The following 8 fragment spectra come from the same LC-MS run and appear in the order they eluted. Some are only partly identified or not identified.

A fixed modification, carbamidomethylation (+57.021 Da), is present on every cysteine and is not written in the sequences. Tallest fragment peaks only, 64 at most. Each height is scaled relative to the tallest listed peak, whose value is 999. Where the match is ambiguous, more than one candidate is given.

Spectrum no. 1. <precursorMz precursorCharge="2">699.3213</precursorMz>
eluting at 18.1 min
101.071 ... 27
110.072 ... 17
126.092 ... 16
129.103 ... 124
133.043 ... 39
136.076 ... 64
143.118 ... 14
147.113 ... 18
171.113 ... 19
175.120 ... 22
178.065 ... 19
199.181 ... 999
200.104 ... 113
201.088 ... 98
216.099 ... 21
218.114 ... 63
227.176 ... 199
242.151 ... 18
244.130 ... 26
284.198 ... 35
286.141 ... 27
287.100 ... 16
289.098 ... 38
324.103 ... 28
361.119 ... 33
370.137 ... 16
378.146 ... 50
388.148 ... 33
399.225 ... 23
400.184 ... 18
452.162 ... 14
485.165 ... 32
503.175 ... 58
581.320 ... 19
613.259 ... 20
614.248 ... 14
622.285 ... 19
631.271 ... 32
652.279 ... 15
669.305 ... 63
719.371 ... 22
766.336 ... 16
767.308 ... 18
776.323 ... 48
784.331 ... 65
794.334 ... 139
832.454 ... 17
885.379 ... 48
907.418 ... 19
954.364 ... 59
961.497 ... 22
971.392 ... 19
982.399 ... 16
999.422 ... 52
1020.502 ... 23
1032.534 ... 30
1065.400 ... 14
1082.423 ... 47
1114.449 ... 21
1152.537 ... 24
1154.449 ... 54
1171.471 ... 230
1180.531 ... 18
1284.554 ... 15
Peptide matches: {"IIGDNTDKYCQA": "confident"}
Mass error: -0.9 ppm
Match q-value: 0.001
Neutral mass: 1396.628 Da
Peak identities:
101.071 → immonium Q
133.043 → immonium C(cam)
136.076 → immonium Y
143.118 → internal-IG-CO
171.113 → internal-IG
199.181 → a2
200.104 → y2-H2O
201.088 → y2-NH3
216.099 → internal-NT
218.114 → y2
227.176 → b2
244.130 → internal-DK
284.198 → b3
286.141 → internal-IGD
287.100 → internal-GDN
289.098 → internal-CQ
324.103 → internal-YC
361.119 → y3-NH3
378.146 → y3
388.148 → internal-GDNT
399.225 → b4
400.184 → internal-IGDN
452.162 → internal-YCQ
652.279 → y5-NH3
669.305 → y5
767.308 → y6-NH3
784.331 → y6
885.379 → y7
982.399 → y8-NH3
999.422 → y8
1020.502 → b9
1114.449 → y9
1152.537 → a10
1154.449 → y10-NH3
1171.471 → y10
1180.531 → b10
1284.554 → y11

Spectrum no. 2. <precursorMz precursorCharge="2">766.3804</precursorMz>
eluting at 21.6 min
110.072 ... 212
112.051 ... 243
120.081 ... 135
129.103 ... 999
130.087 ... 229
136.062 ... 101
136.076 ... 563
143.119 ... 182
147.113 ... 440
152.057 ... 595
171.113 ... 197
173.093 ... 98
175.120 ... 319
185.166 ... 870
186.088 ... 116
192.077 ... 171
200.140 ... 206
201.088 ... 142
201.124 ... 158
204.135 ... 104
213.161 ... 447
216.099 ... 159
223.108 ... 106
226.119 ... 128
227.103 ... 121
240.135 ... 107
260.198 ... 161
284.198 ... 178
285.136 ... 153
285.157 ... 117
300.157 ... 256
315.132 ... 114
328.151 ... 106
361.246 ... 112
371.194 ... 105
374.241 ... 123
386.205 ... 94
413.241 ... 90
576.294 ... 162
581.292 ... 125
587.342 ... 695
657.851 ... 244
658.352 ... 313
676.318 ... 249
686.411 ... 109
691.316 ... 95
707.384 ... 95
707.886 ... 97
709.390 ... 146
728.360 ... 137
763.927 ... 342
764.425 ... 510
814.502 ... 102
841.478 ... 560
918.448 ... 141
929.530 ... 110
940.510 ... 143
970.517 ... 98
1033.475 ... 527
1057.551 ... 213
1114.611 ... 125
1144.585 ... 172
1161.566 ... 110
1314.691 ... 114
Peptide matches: {"ADLAKN[+0.9840]NIDAAMQR": "probable"}
Mass error: +0.1 ppm
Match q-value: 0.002
Neutral mass: 1530.746 Da
Peak identities:
175.120 → y1
300.157 → b3
371.194 → b4
576.294 → y5
581.292 → y10++
691.316 → y6
728.360 → b7
918.448 → y8
1033.475 → y9
1161.566 → y10

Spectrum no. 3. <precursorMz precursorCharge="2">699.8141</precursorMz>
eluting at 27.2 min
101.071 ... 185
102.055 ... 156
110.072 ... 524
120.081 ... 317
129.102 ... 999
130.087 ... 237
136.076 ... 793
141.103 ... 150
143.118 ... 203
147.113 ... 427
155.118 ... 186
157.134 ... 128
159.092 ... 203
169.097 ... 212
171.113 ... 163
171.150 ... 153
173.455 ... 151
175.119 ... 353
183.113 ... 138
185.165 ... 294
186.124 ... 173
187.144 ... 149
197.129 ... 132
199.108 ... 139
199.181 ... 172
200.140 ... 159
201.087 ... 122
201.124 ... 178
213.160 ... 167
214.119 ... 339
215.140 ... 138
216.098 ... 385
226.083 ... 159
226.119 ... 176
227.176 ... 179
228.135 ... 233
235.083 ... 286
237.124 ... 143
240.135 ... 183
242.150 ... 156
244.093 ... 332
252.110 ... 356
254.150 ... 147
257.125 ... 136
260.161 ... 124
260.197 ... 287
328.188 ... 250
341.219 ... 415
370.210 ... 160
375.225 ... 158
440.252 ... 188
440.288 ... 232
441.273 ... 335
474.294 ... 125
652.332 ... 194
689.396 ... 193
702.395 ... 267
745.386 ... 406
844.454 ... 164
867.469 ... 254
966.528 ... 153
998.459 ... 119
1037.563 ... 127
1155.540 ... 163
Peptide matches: unassigned
Neutral mass: 1397.614 Da

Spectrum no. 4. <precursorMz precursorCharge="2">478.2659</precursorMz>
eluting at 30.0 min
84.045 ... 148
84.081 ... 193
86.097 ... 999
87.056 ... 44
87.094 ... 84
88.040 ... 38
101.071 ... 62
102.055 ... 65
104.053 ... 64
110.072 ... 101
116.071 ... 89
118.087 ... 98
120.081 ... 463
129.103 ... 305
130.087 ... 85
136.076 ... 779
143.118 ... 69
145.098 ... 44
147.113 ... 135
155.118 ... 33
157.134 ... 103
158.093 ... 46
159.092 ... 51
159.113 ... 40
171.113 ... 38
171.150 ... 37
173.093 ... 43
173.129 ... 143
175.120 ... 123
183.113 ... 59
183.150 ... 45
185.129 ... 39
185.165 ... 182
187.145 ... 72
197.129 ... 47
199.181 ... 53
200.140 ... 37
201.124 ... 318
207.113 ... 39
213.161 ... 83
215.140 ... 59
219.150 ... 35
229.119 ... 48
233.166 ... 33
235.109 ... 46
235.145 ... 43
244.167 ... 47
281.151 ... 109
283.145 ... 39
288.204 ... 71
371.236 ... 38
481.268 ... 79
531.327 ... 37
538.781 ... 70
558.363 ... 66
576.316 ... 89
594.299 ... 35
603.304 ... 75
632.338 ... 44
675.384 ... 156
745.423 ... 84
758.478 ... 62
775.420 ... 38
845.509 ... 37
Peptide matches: no peptide assigned
Neutral mass: 954.517 Da

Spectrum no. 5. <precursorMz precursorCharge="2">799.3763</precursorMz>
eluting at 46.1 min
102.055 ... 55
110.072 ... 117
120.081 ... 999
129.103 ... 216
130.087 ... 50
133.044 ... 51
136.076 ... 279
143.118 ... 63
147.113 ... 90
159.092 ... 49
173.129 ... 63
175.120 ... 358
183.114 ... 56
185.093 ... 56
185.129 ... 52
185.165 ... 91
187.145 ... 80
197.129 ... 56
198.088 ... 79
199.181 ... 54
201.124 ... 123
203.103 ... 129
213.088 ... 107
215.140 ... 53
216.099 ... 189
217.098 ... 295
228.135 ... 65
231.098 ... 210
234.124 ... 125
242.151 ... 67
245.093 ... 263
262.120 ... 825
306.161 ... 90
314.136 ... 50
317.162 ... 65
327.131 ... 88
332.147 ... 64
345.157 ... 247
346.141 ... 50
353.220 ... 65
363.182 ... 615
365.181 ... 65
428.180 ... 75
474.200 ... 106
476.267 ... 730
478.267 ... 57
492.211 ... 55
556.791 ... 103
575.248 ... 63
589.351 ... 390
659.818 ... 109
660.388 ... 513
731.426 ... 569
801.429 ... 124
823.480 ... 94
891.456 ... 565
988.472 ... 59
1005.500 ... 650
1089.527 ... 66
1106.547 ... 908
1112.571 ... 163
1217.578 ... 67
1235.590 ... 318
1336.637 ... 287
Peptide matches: {"FNTETNCAAILGMR": "confident"}
Mass error: -0.5 ppm
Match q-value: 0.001
Neutral mass: 1596.738 Da
Peak identities:
102.055 → immonium E
120.081 → immonium F
133.044 → immonium C(cam)
175.120 → y1
185.129 → internal-AI
198.088 → internal-NT-H2O
203.103 → internal-TE-CO
213.088 → internal-TE-H2O
216.099 → internal-NT
231.098 → internal-TE
234.124 → a2
245.093 → b2-NH3
262.120 → b2
306.161 → y2
314.136 → internal-TET-H2O
332.147 → internal-TET
345.157 → b3-H2O
346.141 → b3-NH3
363.182 → y3
474.200 → b4-H2O
476.267 → y4
492.211 → b4
575.248 → b5-H2O
589.351 → y5
659.818 → y12-H2O++
660.388 → y6
731.426 → y7
891.456 → y8
988.472 → y9-NH3
1005.500 → y9
1089.527 → y10-NH3
1106.547 → y10
1336.637 → y12

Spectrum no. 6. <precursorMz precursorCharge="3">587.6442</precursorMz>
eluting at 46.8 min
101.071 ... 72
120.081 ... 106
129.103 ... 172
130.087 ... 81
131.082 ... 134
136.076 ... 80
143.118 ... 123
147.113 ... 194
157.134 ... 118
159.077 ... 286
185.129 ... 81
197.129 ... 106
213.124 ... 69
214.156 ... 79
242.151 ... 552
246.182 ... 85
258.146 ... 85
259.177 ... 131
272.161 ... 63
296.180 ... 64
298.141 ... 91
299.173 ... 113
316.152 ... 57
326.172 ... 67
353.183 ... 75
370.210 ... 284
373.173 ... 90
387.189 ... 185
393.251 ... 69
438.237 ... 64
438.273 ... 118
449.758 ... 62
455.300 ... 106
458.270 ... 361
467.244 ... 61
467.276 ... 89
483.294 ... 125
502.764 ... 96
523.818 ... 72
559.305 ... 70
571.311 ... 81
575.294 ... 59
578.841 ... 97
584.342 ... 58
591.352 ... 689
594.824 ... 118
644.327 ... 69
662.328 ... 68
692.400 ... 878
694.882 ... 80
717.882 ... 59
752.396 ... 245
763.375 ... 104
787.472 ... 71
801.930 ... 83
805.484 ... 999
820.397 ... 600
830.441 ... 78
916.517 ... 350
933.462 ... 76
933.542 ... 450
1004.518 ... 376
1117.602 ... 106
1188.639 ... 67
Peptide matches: {"TGVDSLAIAIGTSH[+15.9949]GAFK": "unlikely"}
Neutral mass: 1759.911 Da
Peak identities:
120.081 → immonium F
129.103 → y1-H2O
130.087 → y1-NH3
131.082 → a2
147.113 → y1
159.077 → b2
242.151 → internal-AIG
258.146 → b3
272.161 → internal-SLA
298.141 → internal-DSL-H2O
316.152 → internal-DSL
373.173 → b4
387.189 → internal-DSLA
467.244 → y9++
502.764 → y10++
559.305 → y11++
575.294 → y5
594.824 → y12++
644.327 → b7
662.328 → y6
694.882 → y14++
752.396 → y15++
763.375 → y7
801.930 → y16++
820.397 → y8
830.441 → y17++
1004.518 → y10
1117.602 → y11
1188.639 → y12

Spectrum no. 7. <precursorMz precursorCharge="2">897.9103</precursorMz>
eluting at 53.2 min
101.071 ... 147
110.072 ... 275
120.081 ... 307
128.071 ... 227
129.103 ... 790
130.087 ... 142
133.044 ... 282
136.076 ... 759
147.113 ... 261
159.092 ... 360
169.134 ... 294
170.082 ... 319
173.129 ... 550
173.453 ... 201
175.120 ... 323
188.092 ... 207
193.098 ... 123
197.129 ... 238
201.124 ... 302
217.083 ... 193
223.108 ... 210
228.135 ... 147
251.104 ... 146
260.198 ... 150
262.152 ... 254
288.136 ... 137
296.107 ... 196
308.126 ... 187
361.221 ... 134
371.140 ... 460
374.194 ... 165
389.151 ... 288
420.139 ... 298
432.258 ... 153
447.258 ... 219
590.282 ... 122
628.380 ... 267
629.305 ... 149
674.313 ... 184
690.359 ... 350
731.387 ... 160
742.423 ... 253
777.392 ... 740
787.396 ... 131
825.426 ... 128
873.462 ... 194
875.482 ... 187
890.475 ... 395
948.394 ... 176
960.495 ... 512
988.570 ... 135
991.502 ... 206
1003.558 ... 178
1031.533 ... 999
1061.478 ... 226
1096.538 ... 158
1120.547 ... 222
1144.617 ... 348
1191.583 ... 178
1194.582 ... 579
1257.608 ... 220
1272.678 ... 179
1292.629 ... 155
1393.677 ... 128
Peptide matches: {"SYGYQPFYLGSPEER via the M+2 peak": "possible", "SYGYQ[+0.9840]PFYLGSPEER via the M+1 peak": "unlikely"}
Neutral mass: 1793.806 Da (M+2 peak)
Peak identities (best match):
101.071 → immonium Q
120.081 → immonium F
136.076 → immonium Y
175.120 → y1
223.108 → a2
251.104 → b2
308.126 → b3
674.313 → y6
787.396 → y7
1194.582 → y10

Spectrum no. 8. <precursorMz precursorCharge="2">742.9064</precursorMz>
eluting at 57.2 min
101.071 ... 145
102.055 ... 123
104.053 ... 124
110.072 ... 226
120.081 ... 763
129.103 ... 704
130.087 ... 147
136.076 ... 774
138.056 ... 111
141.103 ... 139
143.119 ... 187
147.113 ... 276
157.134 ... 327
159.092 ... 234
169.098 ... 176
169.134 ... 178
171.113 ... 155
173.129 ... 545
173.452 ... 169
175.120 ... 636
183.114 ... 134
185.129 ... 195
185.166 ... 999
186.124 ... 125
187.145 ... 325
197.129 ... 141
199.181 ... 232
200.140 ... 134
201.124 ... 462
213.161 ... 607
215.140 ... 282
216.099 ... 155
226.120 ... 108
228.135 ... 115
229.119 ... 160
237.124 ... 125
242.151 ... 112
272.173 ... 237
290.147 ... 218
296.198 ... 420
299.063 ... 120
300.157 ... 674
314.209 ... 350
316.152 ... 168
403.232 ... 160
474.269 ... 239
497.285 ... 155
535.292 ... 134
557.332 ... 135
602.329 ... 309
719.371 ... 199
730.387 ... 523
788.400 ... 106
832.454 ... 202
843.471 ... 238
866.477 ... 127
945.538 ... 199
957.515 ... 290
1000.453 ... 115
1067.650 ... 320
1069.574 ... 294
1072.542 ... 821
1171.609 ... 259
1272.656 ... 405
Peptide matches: {"VLTVDNLQQALDR": "confident"}
Mass error: -0.8 ppm
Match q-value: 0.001
Neutral mass: 1483.798 Da
Peak identities:
101.071 → immonium Q
175.120 → y1
185.166 → a2
213.161 → b2
290.147 → y2
296.198 → b3-H2O
300.157 → internal-ALD
314.209 → b3
316.152 → internal-TVD
403.232 → y3
474.269 → y4
602.329 → y5
730.387 → y6
843.471 → y7
957.515 → y8
1072.542 → y9
1171.609 → y10
1272.656 → y11

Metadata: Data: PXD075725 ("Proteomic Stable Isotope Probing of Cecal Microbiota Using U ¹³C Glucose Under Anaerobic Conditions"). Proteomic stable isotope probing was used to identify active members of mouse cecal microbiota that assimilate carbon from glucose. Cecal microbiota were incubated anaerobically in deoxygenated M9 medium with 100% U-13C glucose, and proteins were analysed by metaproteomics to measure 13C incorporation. Experimental condition: organism: mouse cecal microbiota; treatment: 100% U-13C glucose labelling; medium: deoxygenated M9 medium with 0.3 g/L sodium thioglycolate; setting: anaerobic incubation. Digestion of the proteins employed trypsin. Data were collected with HCD fragmentation on Orbitrap Fusion Lumos.